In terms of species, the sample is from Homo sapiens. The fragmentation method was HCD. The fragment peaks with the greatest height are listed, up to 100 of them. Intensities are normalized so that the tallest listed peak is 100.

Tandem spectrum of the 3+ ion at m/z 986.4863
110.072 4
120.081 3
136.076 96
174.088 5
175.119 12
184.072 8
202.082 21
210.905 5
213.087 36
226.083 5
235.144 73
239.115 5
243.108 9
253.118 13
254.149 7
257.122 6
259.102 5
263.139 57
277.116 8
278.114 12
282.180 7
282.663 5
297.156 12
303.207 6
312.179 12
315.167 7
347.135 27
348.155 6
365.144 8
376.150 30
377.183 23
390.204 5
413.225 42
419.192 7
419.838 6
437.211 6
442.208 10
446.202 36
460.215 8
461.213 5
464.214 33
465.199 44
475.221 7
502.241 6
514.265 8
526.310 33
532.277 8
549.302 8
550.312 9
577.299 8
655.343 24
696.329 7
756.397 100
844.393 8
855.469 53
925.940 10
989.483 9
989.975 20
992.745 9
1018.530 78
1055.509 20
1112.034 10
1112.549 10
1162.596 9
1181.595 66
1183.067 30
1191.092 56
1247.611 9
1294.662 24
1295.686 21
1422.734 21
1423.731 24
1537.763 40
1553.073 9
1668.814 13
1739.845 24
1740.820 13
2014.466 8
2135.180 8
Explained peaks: H immonium 110.072 | Y immonium 136.076 | internal NS-CO 174.088 | y1 175.119 | internal NS-H2O 184.072 | internal NS 202.082 | a2 235.144 | internal TH 239.115 | internal NQ 243.108 | internal QQ 257.122 | b2 263.139 | internal YN 278.114 | internal NSI-H2O 297.156 | y2 312.179 | internal NSI 315.167 | internal YNS-H2O 347.135 | internal YNS 365.144 | b3 377.183 | y3 413.225 | b4-H2O 446.202 | b4 464.214 | y4 526.310 | a5 549.302 | b5 577.299 | y5 655.343 | y6 756.397 | y7 855.469 | y15-NH3++ 925.940 | y16-H2O++ 989.483 | y16-NH3++ 989.975 | y8 1018.530 | y17++ 1055.509 | y18++ 1112.034 | y9 1181.595 | y20++ 1191.092 | y21++ 1247.611 | y10 1294.662 | y11 1422.734 | y11 isotope 1423.731 | y12 1537.763 | y13 1668.814 | y14 1739.845
ID: VYNSIGTINQQAMDQLYYVTELTHR (prob. 0.99)
Modified residues: none | Elemental formula: C130H201N35O42S | Precursor error: -0.6 ppm | Intensity explained: 74% | Bonds covered: 20 of 24 | Protein: Guanylate-binding protein 1 (GBP1, P32455) | Protein's organism: Homo sapiens | Neutral mass: 2956.437 Da | Stretches of unproven order: V1-Y2, G6-T7, N9-Q11